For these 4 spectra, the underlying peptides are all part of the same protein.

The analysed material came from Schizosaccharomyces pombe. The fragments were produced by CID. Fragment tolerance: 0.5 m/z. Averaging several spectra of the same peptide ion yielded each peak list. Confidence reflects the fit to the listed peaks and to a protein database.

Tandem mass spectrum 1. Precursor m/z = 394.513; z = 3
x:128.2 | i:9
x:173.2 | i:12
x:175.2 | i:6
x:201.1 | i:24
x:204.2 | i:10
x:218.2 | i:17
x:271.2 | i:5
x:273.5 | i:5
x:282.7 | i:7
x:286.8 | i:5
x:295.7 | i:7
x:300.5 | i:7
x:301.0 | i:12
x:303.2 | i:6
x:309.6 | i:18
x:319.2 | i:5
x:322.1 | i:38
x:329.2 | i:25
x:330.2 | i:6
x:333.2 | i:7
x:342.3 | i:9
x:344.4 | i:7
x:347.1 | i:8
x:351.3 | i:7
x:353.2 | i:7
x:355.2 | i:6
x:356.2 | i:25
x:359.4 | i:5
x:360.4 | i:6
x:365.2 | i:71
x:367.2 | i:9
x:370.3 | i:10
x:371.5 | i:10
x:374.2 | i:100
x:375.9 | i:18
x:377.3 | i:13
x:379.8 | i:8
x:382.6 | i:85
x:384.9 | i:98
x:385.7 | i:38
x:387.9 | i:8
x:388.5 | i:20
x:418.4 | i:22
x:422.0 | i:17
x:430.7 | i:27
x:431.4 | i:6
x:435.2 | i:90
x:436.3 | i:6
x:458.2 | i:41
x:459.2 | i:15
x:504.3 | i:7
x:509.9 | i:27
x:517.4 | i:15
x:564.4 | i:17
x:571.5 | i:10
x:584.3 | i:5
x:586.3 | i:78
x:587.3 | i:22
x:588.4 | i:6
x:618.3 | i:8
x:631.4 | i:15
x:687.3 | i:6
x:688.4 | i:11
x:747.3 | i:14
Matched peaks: 175.2 [y1 +R] | 322.1 [y2 +M[+15.9949]] | 435.2 [y3 +L] | 218.2 [y3^2] | 564.4 [y4 +E] | 282.7 [y4^2] | 333.2 [y5^2 +T] | 509.9 [y8^2 +HSE] | 517.4 [b4] | 618.3 [b5 +T] | 309.6 [b5^2] | 747.3 [b6 +E] | 374.2 [b6^2] | 430.7 [b7^2 +L] | 504.3 [b8^2 +M[+15.9949]] | 418.4 [y3-NH3] | 370.3 [b3-H2O] | 365.2 [b6-H2O^2] | 422.0 [b7-H2O^2] | 360.4 [a3] | 301.0 [b5-H2O^2 or b2] | 436.3 [y3 M+1]
Likeliest peptide: YHSETELM[+15.9949]R
Certainty: 99%

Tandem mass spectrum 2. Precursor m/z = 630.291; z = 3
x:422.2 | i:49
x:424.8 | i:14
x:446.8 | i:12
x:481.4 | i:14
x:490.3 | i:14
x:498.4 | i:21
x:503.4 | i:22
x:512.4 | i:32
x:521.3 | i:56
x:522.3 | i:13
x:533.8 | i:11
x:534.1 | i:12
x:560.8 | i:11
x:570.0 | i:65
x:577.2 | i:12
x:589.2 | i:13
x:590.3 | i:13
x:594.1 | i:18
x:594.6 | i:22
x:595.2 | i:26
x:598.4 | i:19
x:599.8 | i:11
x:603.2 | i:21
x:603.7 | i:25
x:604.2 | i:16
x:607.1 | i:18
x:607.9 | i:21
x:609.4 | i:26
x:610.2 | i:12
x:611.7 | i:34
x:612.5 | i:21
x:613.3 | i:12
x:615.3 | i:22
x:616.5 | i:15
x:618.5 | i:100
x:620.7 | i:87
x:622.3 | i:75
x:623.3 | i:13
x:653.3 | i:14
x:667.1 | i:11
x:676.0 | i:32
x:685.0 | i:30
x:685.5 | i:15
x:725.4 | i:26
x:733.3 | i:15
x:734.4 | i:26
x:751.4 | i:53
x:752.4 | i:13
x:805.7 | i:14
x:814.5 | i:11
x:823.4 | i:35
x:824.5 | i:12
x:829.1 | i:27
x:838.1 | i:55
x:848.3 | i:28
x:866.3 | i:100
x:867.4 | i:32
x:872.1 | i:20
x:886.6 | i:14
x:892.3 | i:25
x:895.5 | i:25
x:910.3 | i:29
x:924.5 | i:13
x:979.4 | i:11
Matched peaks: 422.2 [y3 +C[+57.0215]DK] | 521.3 [y4 +V] | 622.3 [y5 +T] | 751.4 [y6 +E] | 866.3 [y7 +D] | 979.4 [y8 +L] | 490.3 [y8^2] | 533.8 [y9^2 +S] | 838.1 [y15^2] | 895.5 [y16^2 +D] | 653.3 [b6] | 823.4 [b8 +GL] | 512.4 [b10^2 +SL] | 570.0 [b11^2 +D] | 685.0 [b13^2 +ET] | 814.5 [b15^2 +VC[+57.0215]] | 872.1 [b16^2 +D] | 733.3 [y6-H2O] | 676.0 [b13-H2O^2] | 734.4 [b14^2 or y6-NH3] | 522.3 [y4 M+1] | 623.3 [y5 M+1] | 752.4 [y6 M+1] | 824.5 [b8 M+1] | 867.4 [y7 M+1]
Likeliest peptide: VDDSHVGLSLDETVC[+57.0215]DK
Certainty: 99%

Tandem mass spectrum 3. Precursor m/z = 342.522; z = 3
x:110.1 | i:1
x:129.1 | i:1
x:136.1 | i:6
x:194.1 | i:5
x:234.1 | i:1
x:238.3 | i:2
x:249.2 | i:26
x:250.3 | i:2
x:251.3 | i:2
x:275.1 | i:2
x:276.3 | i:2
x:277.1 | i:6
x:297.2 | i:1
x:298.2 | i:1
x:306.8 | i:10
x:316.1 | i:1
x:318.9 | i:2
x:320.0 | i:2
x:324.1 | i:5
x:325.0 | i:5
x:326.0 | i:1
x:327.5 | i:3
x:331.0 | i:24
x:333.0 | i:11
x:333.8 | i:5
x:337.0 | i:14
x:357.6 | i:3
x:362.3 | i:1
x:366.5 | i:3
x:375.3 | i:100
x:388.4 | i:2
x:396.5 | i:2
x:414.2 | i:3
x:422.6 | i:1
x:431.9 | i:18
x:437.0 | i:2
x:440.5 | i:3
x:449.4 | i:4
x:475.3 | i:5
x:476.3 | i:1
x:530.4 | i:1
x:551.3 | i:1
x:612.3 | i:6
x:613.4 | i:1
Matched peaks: 475.3 [y4] | 238.3 [y4^2] | 612.3 [y5 +H] | 306.8 [y5^2] | 375.3 [y6^2 +H] | 431.9 [y7^2 +I] | 277.1 [b2 +YI] | 414.2 [b3 +H] | 333.0 [b5^2 +HL] | 440.5 [b7^2 +QS] | 249.2 [a2] | 476.3 [y4 M+1] | 613.4 [y5 M+1]
Likeliest peptide: YIHHLQSK
Certainty: 99%

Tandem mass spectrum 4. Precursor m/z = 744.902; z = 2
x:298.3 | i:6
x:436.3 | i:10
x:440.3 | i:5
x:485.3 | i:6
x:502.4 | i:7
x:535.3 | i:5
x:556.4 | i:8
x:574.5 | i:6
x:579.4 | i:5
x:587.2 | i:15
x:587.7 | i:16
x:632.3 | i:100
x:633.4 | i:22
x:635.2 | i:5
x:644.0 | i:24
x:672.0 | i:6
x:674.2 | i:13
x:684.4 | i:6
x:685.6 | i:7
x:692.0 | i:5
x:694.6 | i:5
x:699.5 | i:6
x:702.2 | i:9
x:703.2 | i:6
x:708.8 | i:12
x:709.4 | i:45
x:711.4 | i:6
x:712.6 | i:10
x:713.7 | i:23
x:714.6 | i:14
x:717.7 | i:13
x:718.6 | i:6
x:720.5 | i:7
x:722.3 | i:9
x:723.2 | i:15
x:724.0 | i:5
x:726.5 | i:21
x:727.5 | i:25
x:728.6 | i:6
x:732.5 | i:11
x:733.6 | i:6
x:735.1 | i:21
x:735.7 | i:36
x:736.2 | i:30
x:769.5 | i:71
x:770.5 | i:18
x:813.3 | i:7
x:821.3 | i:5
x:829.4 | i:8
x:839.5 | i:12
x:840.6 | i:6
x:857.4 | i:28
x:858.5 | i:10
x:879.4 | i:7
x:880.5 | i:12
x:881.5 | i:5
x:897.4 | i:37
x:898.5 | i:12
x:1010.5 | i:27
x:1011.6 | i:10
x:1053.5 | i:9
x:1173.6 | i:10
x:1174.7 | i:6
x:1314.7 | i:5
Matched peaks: 436.3 [y3 +FNR] | 535.3 [y4 +V] | 632.3 [y5 +P] | 769.5 [y6 +H] | 897.4 [y7 +Q] | 1010.5 [y8 +L] | 1173.6 [y9 +Y] | 587.2 [y9^2] | 644.0 [y10^2 +L] | 857.4 [b7] | 1053.5 [b9 +PV] | 1314.7 [b11 +FN] | 879.4 [y7-H2O] | 829.4 [a7] | 735.7 [precursor-H2O^2] | 633.4 [y5 M+1] | 770.5 [y6 M+1] | 858.5 [b7 M+1] | 898.5 [y7 M+1] | 1011.6 [y8 M+1] | 1174.7 [y9 M+1]
Likeliest peptide: TTLYLQHPVFNR
Certainty: 99%

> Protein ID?
Putative glycine dehydrogenase (decarboxylating), mitochondrial (gcv2, Q09785).

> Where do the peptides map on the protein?
VDDSHVGLSLDETVCDK (479-495), TTLYLQHPVFNR (545-556), YHSETELMR (557-565), YIHHLQSK (566-573).

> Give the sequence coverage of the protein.
The sequence coverage is 46 of 1031 residues, equal to 4%.